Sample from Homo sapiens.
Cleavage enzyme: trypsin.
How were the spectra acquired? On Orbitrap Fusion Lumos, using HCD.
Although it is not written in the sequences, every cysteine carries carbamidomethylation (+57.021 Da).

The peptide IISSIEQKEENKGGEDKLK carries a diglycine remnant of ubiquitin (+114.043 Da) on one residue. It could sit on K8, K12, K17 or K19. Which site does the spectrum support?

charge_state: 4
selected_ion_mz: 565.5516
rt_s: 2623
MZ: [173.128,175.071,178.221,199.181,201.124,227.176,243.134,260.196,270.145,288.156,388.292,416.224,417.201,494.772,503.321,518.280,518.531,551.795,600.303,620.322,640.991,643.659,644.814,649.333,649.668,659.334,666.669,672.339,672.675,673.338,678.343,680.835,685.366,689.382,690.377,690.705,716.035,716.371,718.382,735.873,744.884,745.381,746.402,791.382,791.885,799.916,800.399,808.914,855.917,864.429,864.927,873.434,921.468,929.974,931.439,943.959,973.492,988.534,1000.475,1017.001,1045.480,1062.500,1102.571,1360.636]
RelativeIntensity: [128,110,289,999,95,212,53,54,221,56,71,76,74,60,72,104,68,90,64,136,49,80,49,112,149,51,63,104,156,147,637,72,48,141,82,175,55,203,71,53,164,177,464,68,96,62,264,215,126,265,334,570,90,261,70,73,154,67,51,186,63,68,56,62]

Localization to K12 is in line with y9++ at 551.795, y11++ at 680.835 and y9 at 1102.571; localization to K8 is not. For y3 at 388.292, y4 at 503.321 and y6 at 689.382, K12 gives a match and placement on K17 gives none. Modification at K12 explains y3 at 388.292, y4 at 503.321 and y6 at 689.382; modification at K19 does not. Assigned site K12: IISSIEQKEENK(gg)GGEDKLK.

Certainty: secure, 99%
Fragment assignments: int IS-CO = 173.128, int SS = 175.071, a2 = 199.181, int IS = 201.124, b2 = 227.176, int IE = 243.134, y2 = 260.196, int ISS-H2O = 270.145, int ISS = 288.156, y3 = 388.292, y8++ = 494.772, y4 = 503.321, y9++ = 551.795, y15+++ = 620.322, y16+++ = 649.333, y16+++ isotope = 649.668, y17+++ = 678.343, y11++ = 680.835, y6 = 689.382, y18+++ = 716.035, y12-H2O++ = 735.873, y12++ = 744.884, y12++ isotope = 745.381, y7 = 746.402, y13-H2O++ = 799.916, y13-NH3++ = 800.399, y13++ = 808.914, y14-H2O++ = 864.429, y14-NH3++ = 864.927, y14++ = 873.434, y15-NH3++ = 921.468, y15++ = 929.974, y16++ = 973.492, y8 = 988.534, y17++ = 1017.001, y9 = 1102.571